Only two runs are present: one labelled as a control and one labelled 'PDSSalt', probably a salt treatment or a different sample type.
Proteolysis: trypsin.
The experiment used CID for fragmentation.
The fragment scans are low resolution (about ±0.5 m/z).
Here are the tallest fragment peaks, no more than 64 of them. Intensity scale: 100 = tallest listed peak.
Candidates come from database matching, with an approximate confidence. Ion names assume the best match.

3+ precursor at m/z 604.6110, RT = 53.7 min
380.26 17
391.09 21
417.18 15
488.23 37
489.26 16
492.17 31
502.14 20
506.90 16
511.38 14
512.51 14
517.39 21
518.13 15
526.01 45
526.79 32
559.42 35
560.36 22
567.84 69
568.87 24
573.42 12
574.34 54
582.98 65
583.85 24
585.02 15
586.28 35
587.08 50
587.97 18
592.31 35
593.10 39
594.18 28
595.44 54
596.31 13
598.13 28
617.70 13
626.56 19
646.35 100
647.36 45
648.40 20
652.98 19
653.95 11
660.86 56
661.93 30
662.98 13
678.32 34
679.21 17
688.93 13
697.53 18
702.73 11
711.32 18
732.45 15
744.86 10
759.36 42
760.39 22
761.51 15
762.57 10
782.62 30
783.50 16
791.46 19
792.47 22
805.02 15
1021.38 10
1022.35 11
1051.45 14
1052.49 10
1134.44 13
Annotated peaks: 391.09 y3 +ESR, 492.17 y4 +T, 678.32 y5 +W, 791.46 y6 +L, 1021.38 b9, 511.38 b9²⁺, 1134.44 b10 +L, 567.84 b10²⁺, 660.86 b11²⁺ +W, 711.32 b12²⁺ +T, 679.21 y5 13C
Interpretation: NANYQDESVLWTESR
Est. probability: 85%
Modifications: none
Chemical formula: C77H114N22O29
Precursor mass error: -0.6 ppm
Bonds covered: 4 of 14
Precursor neutral mass: 1810.811 Da
Termini: one end was not made by the enzyme
Stretches of unproven order: N1-V9, E13-R15